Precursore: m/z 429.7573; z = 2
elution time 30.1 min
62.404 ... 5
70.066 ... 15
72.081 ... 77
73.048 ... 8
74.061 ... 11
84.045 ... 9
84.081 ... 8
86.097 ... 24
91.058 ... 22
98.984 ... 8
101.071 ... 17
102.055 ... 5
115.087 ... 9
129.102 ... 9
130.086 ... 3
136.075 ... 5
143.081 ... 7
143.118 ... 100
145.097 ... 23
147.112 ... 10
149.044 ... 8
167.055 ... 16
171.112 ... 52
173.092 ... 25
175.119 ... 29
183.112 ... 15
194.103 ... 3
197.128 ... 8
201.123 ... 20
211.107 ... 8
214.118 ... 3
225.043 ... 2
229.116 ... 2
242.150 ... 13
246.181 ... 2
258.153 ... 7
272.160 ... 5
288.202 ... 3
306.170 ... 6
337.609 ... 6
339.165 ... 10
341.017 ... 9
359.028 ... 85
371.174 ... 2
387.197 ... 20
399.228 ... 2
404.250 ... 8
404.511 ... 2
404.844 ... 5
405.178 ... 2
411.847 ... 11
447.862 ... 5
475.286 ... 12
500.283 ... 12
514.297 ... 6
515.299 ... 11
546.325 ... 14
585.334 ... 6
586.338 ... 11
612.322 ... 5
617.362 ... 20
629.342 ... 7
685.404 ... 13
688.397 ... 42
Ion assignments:
72.08,Imm-V
84.08,Imm-K-NH3
86.10,Imm-L/I
115.09,int AA-CO
129.10,y1-H2O
130.09,y1-NH3
143.08,int AA
143.12,a2
147.11,y1
171.11,b2
183.11,int SL-H2O
201.12,int SL
214.12,int AAA
242.15,b3
404.25,y4
475.29,y5
546.33,y6
617.36,y7
688.40,y8
Assignment: AVAAAAGSLK 0.99
Mods: none | Formula: C37H67N11O12 | Monoisotopic mass: 857.4971 Da | Intensity explained: 48% | Bonds covered: 6 of 9 | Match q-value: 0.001 | Stretches of unproven order: A1-V2, G7-L9

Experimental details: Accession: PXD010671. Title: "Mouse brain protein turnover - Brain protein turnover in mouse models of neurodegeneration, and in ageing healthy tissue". The sample analysed here came from Mus musculus. Conditions of this sample: medium: heavy lysine (13C6-lysine) diet. Proteins were digested with trypsin. These are HCD spectra acquired on Q Exactive.